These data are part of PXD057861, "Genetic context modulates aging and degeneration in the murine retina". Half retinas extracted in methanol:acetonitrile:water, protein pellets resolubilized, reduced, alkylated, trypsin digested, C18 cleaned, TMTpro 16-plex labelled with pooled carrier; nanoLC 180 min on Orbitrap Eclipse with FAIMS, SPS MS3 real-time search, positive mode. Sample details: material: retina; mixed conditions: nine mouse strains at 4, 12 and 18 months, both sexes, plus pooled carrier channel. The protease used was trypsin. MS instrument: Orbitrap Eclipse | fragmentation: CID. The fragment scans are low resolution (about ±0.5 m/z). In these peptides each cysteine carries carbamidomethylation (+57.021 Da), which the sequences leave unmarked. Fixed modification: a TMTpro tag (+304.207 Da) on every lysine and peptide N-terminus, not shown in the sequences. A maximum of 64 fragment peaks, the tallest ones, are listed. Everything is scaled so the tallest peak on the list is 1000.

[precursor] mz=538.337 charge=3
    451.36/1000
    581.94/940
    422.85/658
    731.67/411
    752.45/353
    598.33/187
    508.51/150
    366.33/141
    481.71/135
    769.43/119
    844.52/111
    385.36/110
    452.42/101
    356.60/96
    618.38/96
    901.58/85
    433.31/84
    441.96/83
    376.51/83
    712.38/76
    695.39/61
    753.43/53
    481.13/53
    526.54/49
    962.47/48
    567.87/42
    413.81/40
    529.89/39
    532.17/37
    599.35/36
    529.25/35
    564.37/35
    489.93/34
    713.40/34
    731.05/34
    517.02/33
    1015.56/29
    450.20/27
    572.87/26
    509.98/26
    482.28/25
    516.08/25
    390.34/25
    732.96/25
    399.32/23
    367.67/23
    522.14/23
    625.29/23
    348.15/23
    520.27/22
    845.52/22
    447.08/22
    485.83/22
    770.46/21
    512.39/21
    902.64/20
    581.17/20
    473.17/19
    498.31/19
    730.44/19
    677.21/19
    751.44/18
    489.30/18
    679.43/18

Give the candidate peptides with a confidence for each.
ALELLGNFK
How sure: 0.99

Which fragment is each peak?
366.33  b4 2+
385.36  y4 2+
422.85  b5 2+
433.31  y1-H2O or y5-NH3 2+
441.96  y5 2+
451.36  y1
452.42  y1 isotope
489.30  b2
508.51  b7 2+
581.94  b8 2+
598.33  y2
599.35  y2 isotope
618.38  b3
695.39  y3-NH3
712.38  y3
713.40  y3 isotope
752.45  y4-NH3
753.43  y4-NH3 isotope
769.43  y4
770.46  y4 isotope
844.52  b5
845.52  b5 isotope
901.58  b6
902.64  b6 isotope
1015.56  b7